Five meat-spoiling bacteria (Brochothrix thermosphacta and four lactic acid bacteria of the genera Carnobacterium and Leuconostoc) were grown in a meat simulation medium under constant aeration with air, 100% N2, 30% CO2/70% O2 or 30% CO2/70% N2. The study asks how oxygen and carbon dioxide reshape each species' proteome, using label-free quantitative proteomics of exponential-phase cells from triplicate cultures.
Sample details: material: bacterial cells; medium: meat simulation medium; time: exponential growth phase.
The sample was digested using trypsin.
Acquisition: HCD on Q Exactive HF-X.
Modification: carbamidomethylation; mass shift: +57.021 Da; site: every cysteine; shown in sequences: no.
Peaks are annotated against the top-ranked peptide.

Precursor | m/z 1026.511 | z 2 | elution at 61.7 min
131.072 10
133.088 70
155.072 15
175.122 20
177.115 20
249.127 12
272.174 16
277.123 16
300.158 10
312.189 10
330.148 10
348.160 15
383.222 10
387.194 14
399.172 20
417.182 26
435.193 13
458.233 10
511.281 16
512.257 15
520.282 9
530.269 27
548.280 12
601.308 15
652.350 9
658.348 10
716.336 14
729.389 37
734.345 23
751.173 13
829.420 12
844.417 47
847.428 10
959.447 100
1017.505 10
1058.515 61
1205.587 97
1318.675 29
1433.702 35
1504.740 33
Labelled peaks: 175.122 y1 +R; 383.222 y3 +AH; 511.281 y5 +GA; 658.348 y6 +F; 729.389 y7 +A; 844.417 y8 +D; 959.447 y9 +N(deam); 1058.515 y10 +V; 1205.587 y11 +F; 1318.675 y12 +I; 1433.702 y13 +D; 1504.740 y14 +A; 277.123 b2 +EF; 348.160 b3 +A; 435.193 b4 +S; 548.280 b5 +L; 734.345 b7 +AD; 847.428 b8 +I; 330.148 b3-H2O; 417.182 b4-H2O; 530.269 b5-H2O; 601.308 b6-H2O; 716.336 b7-H2O; 829.420 b8-H2O; 249.127 a2; 520.282 a5; 1017.505 precursor-H2O^2; 300.158 internal-LAD; 387.194 internal-SLAD
Likeliest peptide: EFASLADIFVN(deam)DAFGAAHR
Conf.: near certain
Theoretical neutral mass: 2050.9749 Da | Bond coverage: 15 of 18 | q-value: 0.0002 | Observed mass: 2051.007 Da | Order taken from the database: E1-F2, G15-A16, A17-H18